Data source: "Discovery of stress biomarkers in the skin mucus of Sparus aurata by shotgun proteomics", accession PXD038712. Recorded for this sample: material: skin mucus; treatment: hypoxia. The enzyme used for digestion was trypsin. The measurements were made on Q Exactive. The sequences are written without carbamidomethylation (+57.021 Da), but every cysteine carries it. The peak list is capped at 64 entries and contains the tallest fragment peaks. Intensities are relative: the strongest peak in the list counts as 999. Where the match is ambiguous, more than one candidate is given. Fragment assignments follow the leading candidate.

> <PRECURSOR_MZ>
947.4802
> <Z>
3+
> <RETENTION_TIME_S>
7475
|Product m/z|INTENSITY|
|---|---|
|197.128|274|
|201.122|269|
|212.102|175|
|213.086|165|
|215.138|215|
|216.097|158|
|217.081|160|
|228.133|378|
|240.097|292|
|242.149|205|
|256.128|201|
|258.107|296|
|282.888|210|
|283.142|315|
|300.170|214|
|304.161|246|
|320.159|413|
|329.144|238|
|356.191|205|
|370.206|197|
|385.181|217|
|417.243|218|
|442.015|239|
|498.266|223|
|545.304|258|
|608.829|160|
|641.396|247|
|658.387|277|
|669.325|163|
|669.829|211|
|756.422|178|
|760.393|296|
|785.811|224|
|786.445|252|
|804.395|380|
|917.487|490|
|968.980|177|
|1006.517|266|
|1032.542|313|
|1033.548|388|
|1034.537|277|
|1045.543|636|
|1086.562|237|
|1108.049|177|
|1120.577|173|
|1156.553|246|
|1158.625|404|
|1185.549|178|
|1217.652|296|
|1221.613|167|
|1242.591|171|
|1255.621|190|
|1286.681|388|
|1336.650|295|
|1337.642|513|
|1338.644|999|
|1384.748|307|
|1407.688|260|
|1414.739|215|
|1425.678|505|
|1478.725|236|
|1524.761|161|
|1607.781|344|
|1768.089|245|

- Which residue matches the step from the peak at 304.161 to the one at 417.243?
  Difference 113.082, in line with leucine or isoleucine (L/I) (residue mass 113.084).

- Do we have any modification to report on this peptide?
  No modification to report.

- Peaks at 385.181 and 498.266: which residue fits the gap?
  A residue mass of 113.084, that of leucine or isoleucine (L/I), matches the observed gap of 113.085.

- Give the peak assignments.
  [(256.128, "int. PSA"), (304.161, "y2"), (329.144, "int. SSGP"), (356.191, "int. QIN"), (370.206, "int. QLQ"), (385.181, "b5"), (417.243, "y3"), (498.266, "b6"), (545.304, "y4"), (658.387, "y5"), (786.445, "y6"), (917.487, "y7"), (1045.543, "y8"), (1158.625, "y9"), (1185.549, "b14"), (1286.681, "y10"), (1414.739, "y11")]

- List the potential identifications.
  AAGGQINSSGPSASQLQQLQMQLQLER, confident, 99%

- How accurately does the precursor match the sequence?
  The error is -2.1 ppm, given a calculated m/z of 947.4822.